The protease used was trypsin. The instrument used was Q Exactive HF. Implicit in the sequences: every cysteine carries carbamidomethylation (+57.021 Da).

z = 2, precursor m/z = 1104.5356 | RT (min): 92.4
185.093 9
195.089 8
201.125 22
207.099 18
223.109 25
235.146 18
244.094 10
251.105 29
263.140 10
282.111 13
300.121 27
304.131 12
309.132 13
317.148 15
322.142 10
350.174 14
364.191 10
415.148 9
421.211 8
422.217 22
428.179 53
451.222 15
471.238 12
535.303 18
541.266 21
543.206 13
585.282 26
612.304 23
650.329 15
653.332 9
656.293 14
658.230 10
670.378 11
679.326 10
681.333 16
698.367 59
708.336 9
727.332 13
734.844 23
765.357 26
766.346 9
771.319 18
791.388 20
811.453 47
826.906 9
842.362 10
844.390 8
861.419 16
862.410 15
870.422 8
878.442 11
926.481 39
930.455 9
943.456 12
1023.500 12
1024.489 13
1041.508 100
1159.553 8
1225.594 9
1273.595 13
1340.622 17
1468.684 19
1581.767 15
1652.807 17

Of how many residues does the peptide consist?
The peptide has 20 residues.

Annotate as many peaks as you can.
y2 +TS (207.099), b4 (471.238), b5 +N (585.282), b6 +I (698.367), b7 +I (811.453), b8 +D (926.481), b9 +D (1041.508), b11 +PS (1225.594), b12 +D (1340.622), b13 +Q (1468.684), b13^2 (734.844), b14 +L (1581.767), b14^2 (791.388), b15 +A (1652.807), b15^2 (826.906), b16^2 +S (870.422), y4-18 (451.222), b9-18 (1023.500), b9-17 (1024.489), b16-18^2 (861.419), PS internal (185.093), GH internal (195.089), VT internal (201.125), SY-28 internal (223.109), YV-28 internal (235.146), DQ internal (244.094), SY internal (251.105), YV internal (263.140), DPS-18 internal (282.111), DPS internal (300.121), ASY-18 internal (304.131), GHN internal (309.132), ASY internal (322.142), SYV internal (350.174), YVT internal (364.191), DDPS internal (415.148), ASYV internal (421.211), IGHN internal (422.217), PSDQ internal (428.179), PSDQL internal (541.266), PSDQLA internal (612.304)

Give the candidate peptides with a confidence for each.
{"YIGHNIIDDPSDQLASYVTS": "99%"}

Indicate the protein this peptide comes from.
Putative vitellogenin-2 (A0A4D5RGL4, Ixodes scapularis), residues 597 to 616 (other genes whose proteins hold it: 2).

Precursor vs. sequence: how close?
The mass error is +8.3 ppm, as the calculated m/z is 1104.5264.

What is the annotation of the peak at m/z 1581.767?
The peak at m/z 1581.767 comes from b14, that is, the first 14 residues (YIGHNIIDDPSDQL), charge 1+.

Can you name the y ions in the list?
y2.